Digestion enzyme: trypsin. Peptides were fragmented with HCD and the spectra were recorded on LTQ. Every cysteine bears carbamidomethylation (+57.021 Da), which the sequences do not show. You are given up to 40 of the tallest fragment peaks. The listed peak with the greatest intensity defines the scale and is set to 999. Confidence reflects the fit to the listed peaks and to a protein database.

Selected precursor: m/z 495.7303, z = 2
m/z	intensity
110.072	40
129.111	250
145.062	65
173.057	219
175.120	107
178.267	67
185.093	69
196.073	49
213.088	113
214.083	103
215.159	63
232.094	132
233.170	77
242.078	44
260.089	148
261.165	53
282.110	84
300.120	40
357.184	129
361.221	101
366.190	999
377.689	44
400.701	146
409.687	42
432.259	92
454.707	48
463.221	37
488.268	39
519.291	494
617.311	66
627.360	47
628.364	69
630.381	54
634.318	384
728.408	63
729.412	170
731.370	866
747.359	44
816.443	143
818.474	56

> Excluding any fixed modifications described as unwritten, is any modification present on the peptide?
No modifications to list.

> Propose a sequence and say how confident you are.
DGSPDSASVR
Posterior probability: 99%

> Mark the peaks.
a2 (145.06), b2 (173.06), y1 (175.12), internal SP (185.09), internal PD (213.09), a3 (232.09), b3-H2O (242.08), b3 (260.09), internal SPD-H2O (282.11), internal SPD (300.12), y7-H2O^2 (357.18), y3 (361.22), y7^2 (366.19), y8-H2O^2 (400.70), y4 (432.26), y5 (519.29), y6 (634.32), y7 (731.37)

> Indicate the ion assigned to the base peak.
At m/z 366.190: y7^2, corresponding to the last 7 residues (PDSASVR), charge 2+.

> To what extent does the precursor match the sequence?
With a calculated m/z of 495.7280, the error comes to +4.7 ppm.

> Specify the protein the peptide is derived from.
Hypothetical conserved protein (RHE_CH02181, Q2K873), residues 66 to 75.